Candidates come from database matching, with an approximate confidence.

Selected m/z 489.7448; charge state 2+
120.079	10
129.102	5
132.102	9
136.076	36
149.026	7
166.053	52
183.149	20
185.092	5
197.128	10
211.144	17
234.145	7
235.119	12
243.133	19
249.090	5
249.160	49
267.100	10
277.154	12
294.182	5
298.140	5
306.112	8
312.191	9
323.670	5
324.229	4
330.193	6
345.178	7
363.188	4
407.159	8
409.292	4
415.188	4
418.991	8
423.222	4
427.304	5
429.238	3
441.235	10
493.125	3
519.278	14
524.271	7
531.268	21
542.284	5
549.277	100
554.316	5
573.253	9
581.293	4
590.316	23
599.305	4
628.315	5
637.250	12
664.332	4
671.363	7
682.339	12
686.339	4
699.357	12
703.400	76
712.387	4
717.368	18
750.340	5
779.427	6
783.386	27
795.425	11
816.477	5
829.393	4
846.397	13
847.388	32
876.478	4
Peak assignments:
* 166.053 = y1
* 267.100 = y2
* 211.144 = b2
* 324.229 = b3
* 554.316 = b5
* 712.387 = b7
* 249.090 = y2-H2O
* 306.112 = y3-H2O
* 407.159 = y4-H2O
* 637.250 = y6-H2O
* 750.340 = y7-H2O
* 847.388 = y8-H2O
* 795.425 = b8-H2O
* 183.149 = a2
* 294.182 = int PIT-H2O
* 312.191 = int PIT
* 441.235 = int PITE
* 542.284 = int PITET
* 599.305 = int PITETG
Interpretation: IPITETGTM[Oxidation] (0.99)
Mods: oxidation on M9
Formula: C41H71N9O16S
Calculated monoisotopic mass: 977.4739 Da
Cleavages seen: 5 of 8
Protein's organism: Homo sapiens
Neutral mass: 977.475 Da
Order not shown by the fragments: I1-P2, T4-E5, T6-G7

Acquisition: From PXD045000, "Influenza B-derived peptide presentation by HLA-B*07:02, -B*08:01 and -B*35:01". The biological source of the sample is Homo sapiens. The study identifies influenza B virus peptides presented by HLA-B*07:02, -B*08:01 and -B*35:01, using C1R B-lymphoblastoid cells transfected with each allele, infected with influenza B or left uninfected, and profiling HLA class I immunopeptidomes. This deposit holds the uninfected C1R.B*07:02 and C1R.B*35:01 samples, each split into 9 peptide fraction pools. The sample: strain: C1R.B*35:01; material: B-lymphoblastoid cells; genotype: transfected with HLA-B*35:01; treatment: uninfected; extract: HLA class I peptides immunopurified with W6/32 antibody; fraction: pool 4. Measurement was carried out with no protease digestion. For these measurements the instrument was Q Exactive.